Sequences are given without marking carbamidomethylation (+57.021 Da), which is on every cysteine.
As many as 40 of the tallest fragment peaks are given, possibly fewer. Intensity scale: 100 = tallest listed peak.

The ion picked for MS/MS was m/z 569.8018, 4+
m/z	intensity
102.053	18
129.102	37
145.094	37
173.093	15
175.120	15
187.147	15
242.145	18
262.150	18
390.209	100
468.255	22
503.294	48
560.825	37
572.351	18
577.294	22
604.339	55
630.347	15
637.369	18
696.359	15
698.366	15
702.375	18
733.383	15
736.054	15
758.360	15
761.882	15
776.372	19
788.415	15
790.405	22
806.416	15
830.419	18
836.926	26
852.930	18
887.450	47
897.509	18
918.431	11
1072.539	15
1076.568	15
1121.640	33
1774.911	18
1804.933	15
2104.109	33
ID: ATTAKVEEFVKPGGAGETLQSR
Match probability: 99%
Other possibilities: none in contention
Mods: none | Molecular formula: C98H162N28O34 | Cleavages seen: 13 of 21 | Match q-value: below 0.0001
Annotation:
390.209	y3
604.339	y5
503.294	y4
887.450	b18²⁺
2104.109	y20
836.926	b17²⁺
790.405	y7
262.150	y2
572.351	b6
830.419	b8
852.930	y16²⁺
733.383	y6
173.093	b2
175.120	y1
788.415	y15²⁺
1072.539	y11
1076.568	b10

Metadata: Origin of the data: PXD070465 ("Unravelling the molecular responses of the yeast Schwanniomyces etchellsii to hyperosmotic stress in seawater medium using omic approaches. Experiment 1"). Conditions of this sample: organism: Schwanniomyces etchellsii; strain: CECT 11406; material: yeast cells. The proteins had been digested by trypsin. Acquisition was done on TripleTOF 6600+.